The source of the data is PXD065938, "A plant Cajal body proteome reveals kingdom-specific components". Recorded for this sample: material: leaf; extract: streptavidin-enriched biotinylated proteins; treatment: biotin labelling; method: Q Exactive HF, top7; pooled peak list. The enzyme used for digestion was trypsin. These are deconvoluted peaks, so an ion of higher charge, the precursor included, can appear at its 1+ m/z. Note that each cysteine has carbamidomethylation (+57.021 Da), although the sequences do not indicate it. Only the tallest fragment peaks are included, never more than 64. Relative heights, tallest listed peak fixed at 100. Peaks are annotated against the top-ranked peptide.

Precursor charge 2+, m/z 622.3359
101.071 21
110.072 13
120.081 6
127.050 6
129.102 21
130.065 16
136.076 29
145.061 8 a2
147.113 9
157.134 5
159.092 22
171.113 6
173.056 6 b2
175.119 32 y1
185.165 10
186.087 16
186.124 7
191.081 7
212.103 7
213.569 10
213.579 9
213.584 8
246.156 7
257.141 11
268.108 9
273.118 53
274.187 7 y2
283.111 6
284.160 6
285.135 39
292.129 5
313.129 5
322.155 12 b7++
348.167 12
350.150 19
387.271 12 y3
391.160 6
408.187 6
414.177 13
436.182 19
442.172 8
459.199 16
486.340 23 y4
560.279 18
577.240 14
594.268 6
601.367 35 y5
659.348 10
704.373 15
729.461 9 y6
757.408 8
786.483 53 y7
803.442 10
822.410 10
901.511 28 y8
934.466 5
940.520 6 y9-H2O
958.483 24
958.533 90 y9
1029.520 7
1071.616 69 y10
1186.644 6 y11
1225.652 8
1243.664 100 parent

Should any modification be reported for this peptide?
No reportable modification.

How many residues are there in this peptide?
It contains 12 residues.

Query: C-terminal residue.
Arginine [R].

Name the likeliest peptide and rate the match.
GDIGDGKDVLVR (firm, 99%)

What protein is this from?
Bifunctional riboflavin biosynthesis protein RIBA 1, chloroplastic-like (LOC104226676, A0A1U7WEC8, Nicotiana sylvestris), residues 364 to 375; number of other genes with the same peptide: 1.

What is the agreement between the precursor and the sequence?
The calculated m/z is 622.3357, so the error is +0.3 ppm.

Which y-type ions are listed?
y1, y2, y3, y4, y5, y6, y7, y8, y9, y10 and y11.